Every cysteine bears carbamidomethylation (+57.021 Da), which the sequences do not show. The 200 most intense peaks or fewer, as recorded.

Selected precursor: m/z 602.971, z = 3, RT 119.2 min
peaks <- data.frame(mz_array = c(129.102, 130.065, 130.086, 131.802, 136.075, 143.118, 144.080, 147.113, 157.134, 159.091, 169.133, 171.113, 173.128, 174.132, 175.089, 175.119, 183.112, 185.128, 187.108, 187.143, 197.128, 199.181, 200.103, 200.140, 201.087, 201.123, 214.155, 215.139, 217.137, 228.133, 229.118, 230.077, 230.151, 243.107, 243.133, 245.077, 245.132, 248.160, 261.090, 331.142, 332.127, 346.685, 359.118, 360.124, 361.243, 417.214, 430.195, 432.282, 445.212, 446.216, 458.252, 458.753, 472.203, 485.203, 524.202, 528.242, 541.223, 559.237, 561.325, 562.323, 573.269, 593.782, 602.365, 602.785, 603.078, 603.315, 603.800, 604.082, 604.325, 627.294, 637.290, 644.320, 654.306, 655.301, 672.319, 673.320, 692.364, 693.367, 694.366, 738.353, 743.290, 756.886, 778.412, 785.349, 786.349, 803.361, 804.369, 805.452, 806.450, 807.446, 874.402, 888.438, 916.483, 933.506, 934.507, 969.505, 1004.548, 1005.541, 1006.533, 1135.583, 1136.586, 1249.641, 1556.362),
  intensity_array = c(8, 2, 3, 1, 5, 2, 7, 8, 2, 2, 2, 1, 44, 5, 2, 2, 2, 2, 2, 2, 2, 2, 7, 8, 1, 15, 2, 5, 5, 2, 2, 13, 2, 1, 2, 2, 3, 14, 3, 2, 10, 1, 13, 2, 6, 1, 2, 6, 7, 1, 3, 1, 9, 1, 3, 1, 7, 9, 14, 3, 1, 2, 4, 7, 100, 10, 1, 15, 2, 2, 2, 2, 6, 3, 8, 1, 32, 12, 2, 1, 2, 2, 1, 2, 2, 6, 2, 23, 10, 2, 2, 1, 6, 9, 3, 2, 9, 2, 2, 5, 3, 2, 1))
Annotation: 147.113 is y1+ | 248.160 is y2+ | 361.243 is y3+ | 432.282 is y4+ | 561.325 is y5+ | 692.364 is y6+ | 346.685 is y6++ | 805.452 is y7+ | 933.506 is y8+ | 1004.548 is y9+ | 1135.583 is y10+ | 201.123 is b2+ | 430.195 is b4+ | 559.237 is b5+ | 672.319 is b6+ | 803.361 is b7+ | 874.402 is b8+ | 129.102 is y1-H2O+ | 130.086 is y1-NH3+ | 230.151 is y2-H2O+ | 916.483 is y8-NH3+ | 458.252 is y8-H2O++ | 738.353 is y13-NH3++ | 183.112 is b2-H2O+ | 541.223 is b5-H2O+ | 654.306 is b6-H2O+ | 655.301 is b6-NH3+ | 785.349 is b7-H2O+ | 173.128 is a2+ | 157.134 is internal AI-CO | 185.128 is internal AI | 187.143 is internal IT-CO | 197.128 is internal IT-H2O | 200.103 is internal AQ | 200.140 is internal IN-CO | 201.087 is internal EA | 215.139 is internal IT | 217.137 is internal IM-CO | 228.133 is internal IN | 230.077 is internal ND | 243.133 is internal EI | 245.077 is internal DE | 245.132 is internal IM | 261.090 is internal ME | 331.142 is internal MAQ | 332.127 is internal MEA | 359.118 is internal NDE | 445.212 is internal EIMA | 472.203 is internal INDE | 174.132 is a2+ M+1 | 360.124 is internal NDE M+1 | 446.216 is internal EIMA M+1 | 458.753 is y8-H2O++ M+1 | 562.323 is y5+ M+1 | 673.320 is b6+ M+1 | 693.367 is y6+ M+1 | 694.366 is y6+ M+2 | 786.349 is b7-H2O+ M+1 | 804.369 is b7+ M+1 | 806.450 is y7+ M+1 | 807.446 is y7+ M+2 | 934.507 is y8+ M+1 | 1136.586 is y10+ M+1
Possible sequences: {"SINDEIMAQIMEAITK": "firm, 99%"}
Modifications: none | Elemental formula: C76H131N19O27S2 | Calculated mass: 1805.8903 Da | Backbone bonds with an ion: 13 of 15 | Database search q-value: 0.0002 | Precursor neutral mass: 1805.891 Da

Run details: The peptides come from proteins digested with trypsin.